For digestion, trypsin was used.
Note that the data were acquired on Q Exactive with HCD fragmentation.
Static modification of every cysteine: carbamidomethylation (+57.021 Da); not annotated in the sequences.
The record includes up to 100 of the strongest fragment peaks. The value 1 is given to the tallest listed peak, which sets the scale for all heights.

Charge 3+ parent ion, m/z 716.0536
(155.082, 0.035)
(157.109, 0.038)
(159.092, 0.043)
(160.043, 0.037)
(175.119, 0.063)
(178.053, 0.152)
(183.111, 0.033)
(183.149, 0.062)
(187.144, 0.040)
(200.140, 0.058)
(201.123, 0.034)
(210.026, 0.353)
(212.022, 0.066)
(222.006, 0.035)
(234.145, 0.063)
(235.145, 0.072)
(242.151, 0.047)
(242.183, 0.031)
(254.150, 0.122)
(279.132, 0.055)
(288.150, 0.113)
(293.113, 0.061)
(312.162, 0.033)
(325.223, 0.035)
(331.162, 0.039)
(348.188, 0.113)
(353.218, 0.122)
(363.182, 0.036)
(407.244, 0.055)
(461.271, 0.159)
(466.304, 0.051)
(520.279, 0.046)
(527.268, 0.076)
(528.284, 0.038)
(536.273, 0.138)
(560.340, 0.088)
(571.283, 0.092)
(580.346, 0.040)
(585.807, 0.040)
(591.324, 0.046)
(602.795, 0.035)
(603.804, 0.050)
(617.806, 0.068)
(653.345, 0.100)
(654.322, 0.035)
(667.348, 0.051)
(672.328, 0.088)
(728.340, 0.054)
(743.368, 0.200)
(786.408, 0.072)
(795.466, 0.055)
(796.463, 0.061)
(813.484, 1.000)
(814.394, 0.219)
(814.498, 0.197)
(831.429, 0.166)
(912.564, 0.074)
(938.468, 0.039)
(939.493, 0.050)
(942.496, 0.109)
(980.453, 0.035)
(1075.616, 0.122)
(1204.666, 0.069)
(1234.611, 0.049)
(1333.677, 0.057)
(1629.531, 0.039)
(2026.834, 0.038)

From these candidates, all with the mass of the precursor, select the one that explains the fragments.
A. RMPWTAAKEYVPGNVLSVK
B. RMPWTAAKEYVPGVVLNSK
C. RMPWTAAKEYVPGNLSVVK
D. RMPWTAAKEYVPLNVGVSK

B
b and y ions matched to peaks: 16 for A, 20 for B, 16 for C and 17 for D.

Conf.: 99%
Identified fragments: {"y8+": 813.484, "b7+": 814.394, "b6+": 743.368, "y4+": 461.271, "b9++": 536.273, "y10+": 1075.616, "internal VPGV": 353.218, "internal VPG": 254.150, "b2+": 288.150, "y3+": 348.188, "b8+": 942.496, "b4+": 571.283, "y5+": 560.340, "b5+": 672.328, "b9-H2O++": 527.268, "y9+": 912.564, "a7+": 786.408, "y11+": 1204.666, "b10++": 617.806, "y2+": 234.145, "internal EY": 293.113, "y8-NH3+": 796.463, "internal AK": 200.140, "b11+": 1333.677, "y8++": 407.244, "y8-H2O+": 795.466, "internal PGVVL": 466.304, "b11++": 667.348, "b10+": 1234.611, "internal KEYV": 520.279, "imm. W": 159.092, "internal PGVVLN": 580.346, "y3-NH3+": 331.162, "b6-H2O++": 363.182, "internal PG": 155.082, "b5-H2O+": 654.322}